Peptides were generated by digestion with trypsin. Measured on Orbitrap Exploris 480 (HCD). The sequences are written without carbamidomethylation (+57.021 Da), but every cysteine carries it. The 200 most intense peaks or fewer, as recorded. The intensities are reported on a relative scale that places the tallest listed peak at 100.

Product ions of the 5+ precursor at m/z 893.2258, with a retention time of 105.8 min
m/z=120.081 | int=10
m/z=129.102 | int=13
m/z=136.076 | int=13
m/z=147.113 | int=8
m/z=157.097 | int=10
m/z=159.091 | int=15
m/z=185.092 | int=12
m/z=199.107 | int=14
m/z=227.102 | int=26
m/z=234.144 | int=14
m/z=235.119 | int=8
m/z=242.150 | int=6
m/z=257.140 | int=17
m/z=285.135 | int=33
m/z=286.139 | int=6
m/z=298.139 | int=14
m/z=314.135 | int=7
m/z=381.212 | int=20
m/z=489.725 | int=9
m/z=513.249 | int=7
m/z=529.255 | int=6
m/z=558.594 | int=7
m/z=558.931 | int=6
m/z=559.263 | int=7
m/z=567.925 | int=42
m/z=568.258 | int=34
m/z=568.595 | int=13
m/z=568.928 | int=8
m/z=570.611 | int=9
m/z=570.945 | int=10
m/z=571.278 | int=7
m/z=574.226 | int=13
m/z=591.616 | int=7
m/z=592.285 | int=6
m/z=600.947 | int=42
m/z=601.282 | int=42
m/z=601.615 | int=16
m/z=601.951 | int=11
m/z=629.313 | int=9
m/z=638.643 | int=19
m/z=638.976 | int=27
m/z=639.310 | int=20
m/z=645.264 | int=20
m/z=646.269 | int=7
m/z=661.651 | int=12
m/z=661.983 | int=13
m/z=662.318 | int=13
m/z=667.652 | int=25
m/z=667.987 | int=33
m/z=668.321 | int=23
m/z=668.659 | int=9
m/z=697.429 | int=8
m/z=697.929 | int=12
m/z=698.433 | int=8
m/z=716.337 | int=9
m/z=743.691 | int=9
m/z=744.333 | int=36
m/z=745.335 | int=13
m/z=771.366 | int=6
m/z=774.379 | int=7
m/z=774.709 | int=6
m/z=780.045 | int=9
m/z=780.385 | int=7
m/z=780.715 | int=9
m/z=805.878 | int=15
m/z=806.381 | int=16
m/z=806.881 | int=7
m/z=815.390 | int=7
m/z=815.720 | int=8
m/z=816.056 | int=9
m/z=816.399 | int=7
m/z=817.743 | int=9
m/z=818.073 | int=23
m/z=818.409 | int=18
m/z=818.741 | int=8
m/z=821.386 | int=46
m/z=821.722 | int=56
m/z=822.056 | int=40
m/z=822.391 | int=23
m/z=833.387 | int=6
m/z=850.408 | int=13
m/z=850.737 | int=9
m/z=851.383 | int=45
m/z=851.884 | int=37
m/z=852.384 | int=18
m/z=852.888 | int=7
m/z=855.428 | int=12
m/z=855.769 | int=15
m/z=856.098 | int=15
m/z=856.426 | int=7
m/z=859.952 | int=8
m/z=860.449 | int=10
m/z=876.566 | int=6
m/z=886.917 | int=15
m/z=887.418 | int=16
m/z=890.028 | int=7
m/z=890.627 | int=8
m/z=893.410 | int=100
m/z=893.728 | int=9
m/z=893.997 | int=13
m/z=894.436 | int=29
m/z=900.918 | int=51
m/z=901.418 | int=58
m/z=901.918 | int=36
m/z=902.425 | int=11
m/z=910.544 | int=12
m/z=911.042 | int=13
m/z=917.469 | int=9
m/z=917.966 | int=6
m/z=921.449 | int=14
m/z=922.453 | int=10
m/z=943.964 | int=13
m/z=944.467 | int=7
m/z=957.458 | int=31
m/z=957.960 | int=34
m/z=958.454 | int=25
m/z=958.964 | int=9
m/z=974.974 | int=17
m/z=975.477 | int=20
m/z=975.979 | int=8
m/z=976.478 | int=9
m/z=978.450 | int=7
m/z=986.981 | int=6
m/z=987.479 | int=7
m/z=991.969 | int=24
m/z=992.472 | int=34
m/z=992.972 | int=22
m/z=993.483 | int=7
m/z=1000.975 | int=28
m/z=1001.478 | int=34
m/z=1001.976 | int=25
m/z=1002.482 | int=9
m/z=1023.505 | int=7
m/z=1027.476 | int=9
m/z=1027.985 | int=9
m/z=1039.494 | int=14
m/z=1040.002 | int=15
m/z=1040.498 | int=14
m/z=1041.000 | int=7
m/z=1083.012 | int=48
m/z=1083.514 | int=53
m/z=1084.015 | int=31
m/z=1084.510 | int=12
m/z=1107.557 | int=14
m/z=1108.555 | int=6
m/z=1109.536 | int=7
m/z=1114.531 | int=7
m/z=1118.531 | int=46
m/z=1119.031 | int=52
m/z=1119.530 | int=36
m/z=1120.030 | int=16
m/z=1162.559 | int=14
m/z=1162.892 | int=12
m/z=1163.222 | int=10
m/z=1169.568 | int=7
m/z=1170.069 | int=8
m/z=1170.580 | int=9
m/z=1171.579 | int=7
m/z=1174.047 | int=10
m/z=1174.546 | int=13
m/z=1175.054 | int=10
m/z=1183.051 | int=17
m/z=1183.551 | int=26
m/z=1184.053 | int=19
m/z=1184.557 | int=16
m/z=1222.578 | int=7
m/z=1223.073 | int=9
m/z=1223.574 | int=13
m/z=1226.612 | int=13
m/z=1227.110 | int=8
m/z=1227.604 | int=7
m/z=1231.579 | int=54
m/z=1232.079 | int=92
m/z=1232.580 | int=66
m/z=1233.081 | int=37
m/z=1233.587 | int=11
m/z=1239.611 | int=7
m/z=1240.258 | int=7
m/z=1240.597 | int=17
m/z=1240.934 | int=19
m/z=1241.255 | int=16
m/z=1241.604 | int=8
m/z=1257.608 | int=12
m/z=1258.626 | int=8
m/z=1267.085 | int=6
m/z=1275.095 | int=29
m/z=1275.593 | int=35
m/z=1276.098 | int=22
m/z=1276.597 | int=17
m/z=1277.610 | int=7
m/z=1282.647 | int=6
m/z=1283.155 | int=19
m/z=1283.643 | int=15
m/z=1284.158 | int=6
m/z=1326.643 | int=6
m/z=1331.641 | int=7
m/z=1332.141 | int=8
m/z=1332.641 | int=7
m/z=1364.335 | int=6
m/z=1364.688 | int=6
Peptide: HFSSDAVPHPRFYCVLSPEASEDDLNRLDSVACD(-18.01)VLFSK (0.85)
Molecular formula: C196H293N53O63S2; Share of listed intensity explained: 64%; Bond coverage: 24 of 38; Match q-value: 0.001; Measured neutral mass: 4461.093 Da; Stretches of unproven order: H1-F2, S3-D5, P8-H9, P10-Y13, L25-L28, S30-V31, C33-L36
Explained peaks: [(901.42, "b15++ isotope"), (821.72, "y22+++ isotope"), (1083.51, "y19++ isotope"), (1119.03, "y20++ isotope"), (900.92, "b15++"), (1083.01, "y19++"), (1118.53, "y20++"), (821.39, "y22+++"), (851.38, "b14++"), (601.28, "b15+++ isotope"), (567.93, "b14+++"), (600.95, "b15+++"), (822.06, "y22+++ 2nd isotope"), (851.88, "b14++ isotope"), (744.33, "b7"), (1119.53, "y20++ 2nd isotope"), (901.92, "b15++ 2nd isotope"), (1275.59, "y23++ isotope"), (992.47, "b17-H2O++ isotope"), (957.96, "b16++ isotope"), (568.26, "b14+++ isotope"), (1001.48, "b17++ isotope"), (667.99, "b17+++ isotope"), (285.14, "b2"), (957.46, "b16++"), (1084.02, "y19++ 2nd isotope"), (1275.10, "y23++"), (1000.98, "b17++"), (638.98, "b16+++ isotope"), (227.10, "internal PE"), (1183.55, "y21++ isotope"), (667.65, "b17+++"), (1001.98, "b17++ 2nd isotope"), (958.45, "b16++ 2nd isotope"), (991.97, "b17-H2O++"), (668.32, "b17+++ 2nd isotope"), (822.39, "y22+++ 3rd isotope"), (992.97, "b17-H2O++ 2nd isotope"), (1276.10, "y23++ 2nd isotope"), (975.48, "y17++ isotope"), (381.21, "y3"), (639.31, "b16+++ 2nd isotope"), (645.26, "b6"), (1184.05, "y21++ 2nd isotope"), (638.64, "b16+++"), (1240.93, "y32+++ 2nd isotope"), (852.38, "b14++ 2nd isotope"), (974.97, "y17++"), (1276.60, "y23++ 3rd isotope"), (1240.60, "y32+++ isotope"), (1183.05, "y21++"), (257.14, "a2"), (1120.03, "y20++ 3rd isotope"), (601.62, "b15+++ 2nd isotope"), (1184.56, "y21++ 3rd isotope"), (1040.00, "y18++ isotope"), (199.11, "internal PE-CO"), (234.14, "y2"), (1039.49, "y18++"), (921.45, "y8"), (298.14, "internal PEA"), (1040.50, "y18++ 2nd isotope"), (1107.56, "y10"), (745.34, "b7 isotope"), (850.41, "y7"), (1174.55, "y21-H2O++ isotope"), (568.60, "b14+++ 2nd isotope"), (129.10, "y1-H2O"), (136.08, "immonium Y"), (574.23, "b5"), (1084.51, "y19++ 3rd isotope"), (185.09, "internal SP"), (902.43, "b15++ 3rd isotope"), (601.95, "b15+++ 3rd isotope"), (1174.05, "y21-H2O++"), (157.10, "internal SP-CO"), (120.08, "immonium F"), (922.45, "y8 isotope"), (1175.05, "y21-H2O++ 2nd isotope"), (860.45, "y15++ isotope"), (917.47, "y16++"), (1002.48, "b17++ 3rd isotope"), (489.73, "b9++"), (958.96, "b16++ 3rd isotope"), (668.66, "b17+++ 3rd isotope"), (976.48, "y17++ 3rd isotope"), (716.34, "a7"), (975.98, "y17++ 2nd isotope"), (1332.14, "y24++ isotope"), (147.11, "y1"), (568.93, "b14+++ 3rd isotope"), (235.12, "internal PH"), (859.95, "y15++"), (314.14, "internal SPE"), (1041.00, "y18++ 3rd isotope"), (978.45, "b9"), (1332.64, "y24++ 2nd isotope"), (852.89, "b14++ 3rd isotope"), (1331.64, "y24++"), (646.27, "b6 isotope"), (1222.58, "y11"), (1240.26, "y32+++"), (771.37, "b13++"), (286.14, "internal DAV"), (1108.56, "y10 isotope"), (917.97, "y16++ isotope"), (833.39, "y7-NH3")]